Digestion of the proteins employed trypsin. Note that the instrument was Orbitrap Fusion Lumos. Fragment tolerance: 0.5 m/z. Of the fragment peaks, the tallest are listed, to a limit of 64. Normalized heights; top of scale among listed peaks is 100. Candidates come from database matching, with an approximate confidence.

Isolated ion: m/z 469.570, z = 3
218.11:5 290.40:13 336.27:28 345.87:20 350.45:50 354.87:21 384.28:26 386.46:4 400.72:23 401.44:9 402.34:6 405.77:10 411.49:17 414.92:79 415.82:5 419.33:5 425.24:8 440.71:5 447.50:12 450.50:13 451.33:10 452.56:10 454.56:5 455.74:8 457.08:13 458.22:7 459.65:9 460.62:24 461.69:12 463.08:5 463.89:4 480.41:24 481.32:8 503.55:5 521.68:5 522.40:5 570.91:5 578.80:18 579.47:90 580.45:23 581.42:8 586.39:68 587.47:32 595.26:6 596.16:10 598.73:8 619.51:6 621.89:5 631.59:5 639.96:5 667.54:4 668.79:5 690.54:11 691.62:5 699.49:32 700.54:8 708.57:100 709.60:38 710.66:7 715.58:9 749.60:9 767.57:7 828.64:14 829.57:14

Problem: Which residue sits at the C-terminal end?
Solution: K, lysine.

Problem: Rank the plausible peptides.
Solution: FHSDVLEVDFAK (very strong)

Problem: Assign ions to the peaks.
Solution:
480.41: y4
579.47: y5
290.40: y5++
708.57: y6
354.87: y6++
411.49: y7++
586.39: b5
699.49: b6
350.45: b6++
828.64: b7
414.92: b7++
481.32: y4 isotope
580.45: y5 isotope
587.47: b5 isotope
700.54: b6 isotope
709.60: y6 isotope